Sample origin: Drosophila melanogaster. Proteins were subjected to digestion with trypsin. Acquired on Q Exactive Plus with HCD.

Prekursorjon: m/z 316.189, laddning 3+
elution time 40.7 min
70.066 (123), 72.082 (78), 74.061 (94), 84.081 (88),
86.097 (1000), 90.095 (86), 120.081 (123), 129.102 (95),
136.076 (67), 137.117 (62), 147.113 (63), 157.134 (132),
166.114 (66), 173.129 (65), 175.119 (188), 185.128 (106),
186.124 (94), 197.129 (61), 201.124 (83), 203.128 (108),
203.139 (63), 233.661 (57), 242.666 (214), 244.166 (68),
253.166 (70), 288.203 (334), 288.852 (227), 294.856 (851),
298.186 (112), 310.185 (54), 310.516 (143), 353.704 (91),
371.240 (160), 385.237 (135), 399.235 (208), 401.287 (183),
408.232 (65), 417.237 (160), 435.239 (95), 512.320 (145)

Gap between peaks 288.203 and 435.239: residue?
The residue mass of methionine (M) with oxidation is 147.035, which matches the gap of 147.036.

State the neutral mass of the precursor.
It is 945.545 Da, since (m/z − 1.00728) × 3 gives that value.

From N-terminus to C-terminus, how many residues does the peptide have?
Its length is 7 residues.

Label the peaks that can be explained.
ion	m/z
Imm-L/I	86.097
precursor-CH4SO+++	294.856
y(2)	288.203
b(3)	399.235
y(1)	175.119
a(3)	371.240
y(6)++	417.237
b(4)	512.320
precursor-NH3+++	310.516
y(6)-CH4SO++	385.237
y(3)	435.239
b(2)-NH3	253.166
y(6)-H2O++	408.232
precursor-H2O+++	310.185

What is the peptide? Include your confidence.
LRELM(ox)LR
How sure: high, 99%
Lower-ranked matches: none found

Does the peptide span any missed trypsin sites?
The count is 1, after R2.

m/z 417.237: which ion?
At m/z 417.237 the ion is y(6)++, which denotes the last 6 residues (RELMLR), charge 2+.

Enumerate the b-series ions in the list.
b3 and b4.

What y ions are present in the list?
y1, y2, y3 and y6.